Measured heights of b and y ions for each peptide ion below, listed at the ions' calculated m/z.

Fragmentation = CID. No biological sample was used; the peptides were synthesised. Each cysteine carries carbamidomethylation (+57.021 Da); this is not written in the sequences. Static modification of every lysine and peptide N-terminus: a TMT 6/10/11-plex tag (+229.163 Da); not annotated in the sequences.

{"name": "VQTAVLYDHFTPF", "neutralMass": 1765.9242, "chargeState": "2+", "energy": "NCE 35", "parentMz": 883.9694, "mz_array": [329.239, 364.187, 457.297, 558.345, 605.301, 629.382, 648.314, 655.824, 702.380, 719.854, 728.450, 752.904, 763.341, 801.430, 841.534, 926.404, 1004.598, 1039.488, 1119.625, 1256.684, 1403.752, 1504.800], "intensity_array": [100, 200, 500, 200, 100, 3999, 300, 200, 5200, 800, 1300, 9999, 300, 2300, 1100, 100, 900, 200, 2099, 400, 400, 200], "annotation": ["b1", "y3", "b2", "b3", "y10^2+", "b4", "y5", "y11^2+", "b10^2+", "y12^2+", "b5", "b11^2+", "y6", "b12^2+", "b6", "y7", "b7", "y8", "b8", "b9", "b10", "b11"]}

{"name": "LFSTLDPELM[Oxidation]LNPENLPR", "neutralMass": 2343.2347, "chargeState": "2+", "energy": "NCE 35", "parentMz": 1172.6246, "mz_array": [499.299, 678.402, 725.394, 791.486, 839.437, 906.513, 952.521, 1099.556, 1132.609, 1212.641, 1245.693, 1392.728, 1438.736, 1505.812, 1553.763, 1619.855, 1666.847], "intensity_array": [300, 700, 1000, 600, 400, 9999, 300, 200, 900, 300, 400, 200, 5297, 200, 500, 400, 100], "annotation": ["y4", "b4", "y6", "b5", "y7", "b6", "y8", "y9", "b8", "y10", "b9", "b10", "y12", "b11", "y13", "b12", "y14"]}

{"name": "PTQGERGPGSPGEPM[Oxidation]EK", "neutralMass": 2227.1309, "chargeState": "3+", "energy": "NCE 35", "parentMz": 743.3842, "mz_array": [449.751, 598.815, 675.852, 749.406], "intensity_array": [5000, 9999, 5000, 5000], "annotation": ["b6^2+", "b10^2+", "b12^2+", "y4"]}

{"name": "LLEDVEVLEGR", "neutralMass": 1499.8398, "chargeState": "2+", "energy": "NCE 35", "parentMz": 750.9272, "mz_array": [232.140, 343.254, 361.183, 456.338, 474.267, 573.336, 585.381, 700.408, 702.378, 799.476, 801.446, 916.473, 928.519, 1027.587, 1045.516, 1140.671, 1158.600, 1269.714, 1326.735], "intensity_array": [1600, 2400, 300, 1500, 600, 3501, 2099, 9999, 900, 1500, 9301, 2400, 4799, 3100, 2400, 1899, 4099, 3100, 500], "annotation": ["y2", "b1", "y3", "b2", "y4", "y5", "b3", "b4", "y6", "b5", "y7", "y8", "b6", "b7", "y9", "b8", "y10", "b9", "b10"]}

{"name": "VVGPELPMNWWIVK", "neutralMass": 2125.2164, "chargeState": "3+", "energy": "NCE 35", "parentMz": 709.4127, "mz_array": [329.239, 376.276, 387.757, 428.307, 475.344, 480.797, 485.328, 537.819, 582.381, 588.428, 603.339, 651.865, 772.928, 774.508, 821.455, 824.508, 960.587, 1052.601, 1166.644, 1352.723], "intensity_array": [135, 3783, 405, 540, 9999, 270, 135, 270, 135, 5267, 135, 2701, 135, 2836, 135, 4053, 405, 405, 946, 810], "annotation": ["b1", "y1", "y4^2+", "b2", "y2", "y5^2+", "b3", "y6^2+", "b4", "y3", "y7^2+", "y8^2+", "y10^2+", "y4", "y11^2+", "b6", "y5", "b8", "b9", "b10"]}

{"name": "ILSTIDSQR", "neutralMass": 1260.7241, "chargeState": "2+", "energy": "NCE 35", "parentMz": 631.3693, "mz_array": [303.178, 343.254, 390.210, 456.338, 505.237, 543.370, 618.321, 644.418, 719.368, 757.502, 806.400, 872.529, 919.484, 959.561, 1087.620], "intensity_array": [100, 1999, 9501, 1300, 200, 800, 300, 700, 400, 900, 1400, 9999, 2800, 400, 600], "annotation": ["y2", "b1", "y3", "b2", "y4", "b3", "y5", "b4", "y6", "b5", "y7", "b6", "y8", "b7", "b8"]}

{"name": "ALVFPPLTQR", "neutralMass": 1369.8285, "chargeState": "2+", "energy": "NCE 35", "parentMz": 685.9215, "mz_array": [301.207, 303.178, 404.225, 414.291, 513.360, 517.309, 614.362, 660.428, 711.415, 757.481, 858.483, 957.552, 967.618, 1068.666, 1070.636, 1196.724], "intensity_array": [3401, 100, 200, 5898, 8700, 100, 800, 8798, 9999, 400, 9999, 5600, 1400, 600, 4599, 600], "annotation": ["b1", "y2", "y3", "b2", "b3", "y4", "y5", "b4", "y6", "b5", "y7", "y8", "b7", "b8", "y9", "b9"]}

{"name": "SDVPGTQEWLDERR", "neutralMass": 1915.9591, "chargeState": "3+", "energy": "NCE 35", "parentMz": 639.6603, "mz_array": [230.635, 288.148, 317.202, 331.220, 344.690, 432.229, 437.730, 460.263, 502.251, 531.298, 566.281, 575.290, 616.805, 628.350, 645.315, 685.372, 688.374, 693.842, 743.376, 786.419, 800.889, 871.931, 874.453, 914.478, 1003.496, 1043.521, 1229.600, 1342.684, 1457.711, 1586.754], "intensity_array": [3000, 400, 400, 1000, 700, 6601, 4499, 1000, 400, 6498, 300, 600, 400, 1100, 600, 1700, 300, 2199, 9999, 1300, 400, 5698, 600, 800, 100, 2700, 300, 200, 1700, 900], "annotation": ["y3^2+", "y4^2+", "b1", "y2", "y5^2+", "b2", "y6^2+", "y3", "y7^2+", "b3", "y8^2+", "y4", "y9^2+", "b4", "y10^2+", "b5", "y5", "y11^2+", "y12^2+", "b6", "y13^2+", "b13^2+", "y6", "b7", "y7", "b8", "b9", "b10", "b11", "b12"]}

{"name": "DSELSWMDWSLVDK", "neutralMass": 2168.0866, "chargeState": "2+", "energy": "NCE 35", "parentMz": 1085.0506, "mz_array": [345.197, 376.276, 432.229, 491.303, 546.300, 561.272, 590.371, 674.356, 703.455, 704.860, 748.376, 761.388, 790.487, 869.440, 912.956, 947.467, 976.567, 1091.593, 1193.535, 1222.634, 1379.614, 1408.713, 1466.646, 1495.745, 1579.730, 1608.829, 1678.798, 1737.872, 1793.825, 1824.904], "intensity_array": [1000, 7699, 600, 2099, 200, 3300, 1500, 3300, 1300, 1000, 300, 3401, 3100, 100, 300, 2199, 9999, 500, 8197, 1899, 1200, 800, 400, 900, 300, 500, 400, 100, 900, 100], "annotation": ["b1", "y1", "b2", "y2", "y7^2+", "b3", "y3", "b4", "y4", "y9^2+", "y10^2+", "b5", "y5", "y12^2+", "y13^2+", "b6", "y6", "y7", "b8", "y8", "b9", "y9", "b10", "y10", "b11", "y11", "b12", "y12", "b13", "y13"]}

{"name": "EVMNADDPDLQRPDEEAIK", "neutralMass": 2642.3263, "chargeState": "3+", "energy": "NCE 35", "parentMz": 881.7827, "mz_array": [359.213, 376.276, 458.281, 489.360, 560.397, 771.920, 807.393, 820.446, 889.429, 913.433, 1004.456, 1028.013, 1030.562, 1042.476, 1077.994, 1093.533, 1134.536, 1143.068, 1216.535], "intensity_array": [390, 390, 390, 130, 390, 130, 260, 9999, 1428, 779, 7270, 260, 779, 260, 130, 390, 260, 519, 1039], "annotation": ["b1", "y1", "b2", "y2", "y3", "y11^2+", "b12^2+", "y12^2+", "b6", "b14^2+", "b7", "y16^2+", "y7", "b16^2+", "b17^2+", "y17^2+", "b18^2+", "y18^2+", "b9"]}